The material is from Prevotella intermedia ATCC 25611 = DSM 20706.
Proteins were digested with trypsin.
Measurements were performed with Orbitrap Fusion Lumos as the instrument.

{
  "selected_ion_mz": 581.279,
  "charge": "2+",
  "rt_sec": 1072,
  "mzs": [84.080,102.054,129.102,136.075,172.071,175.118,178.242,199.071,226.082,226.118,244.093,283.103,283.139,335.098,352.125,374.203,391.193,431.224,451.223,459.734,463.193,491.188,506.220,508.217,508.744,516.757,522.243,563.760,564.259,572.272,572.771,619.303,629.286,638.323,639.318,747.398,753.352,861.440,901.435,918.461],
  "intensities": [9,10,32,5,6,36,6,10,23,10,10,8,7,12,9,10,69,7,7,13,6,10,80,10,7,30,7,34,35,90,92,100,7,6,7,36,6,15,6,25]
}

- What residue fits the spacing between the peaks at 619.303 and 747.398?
  With a residue mass of 128.095, lysine (K) matches the gap of 128.095.

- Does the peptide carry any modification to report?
  No modification to report.

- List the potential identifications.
  ENGNKLDSER 0.99

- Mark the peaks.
  immonium K-NH3 = 84.080 | a1 = 102.054 | internal-NG = 172.071 | y1 = 175.118 | b2-H2O = 226.082 | b2 = 244.093 | b3-H2O = 283.103 | y6^2+ = 374.203 | y3 = 391.193 | y7^2+ = 431.224 | y8-NH3^2+ = 451.223 | y8^2+ = 459.734 | y4 = 506.220 | y9^2+ = 516.757 | precursor-H2O^2+ = 572.272 | precursor-H2O^2+ iso1 = 572.771 | y5 = 619.303 | b6-H2O = 638.323 | y6 = 747.398 | b7-H2O = 753.352 | y7 = 861.440 | y8-NH3 = 901.435 | y8 = 918.461

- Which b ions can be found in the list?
  b2.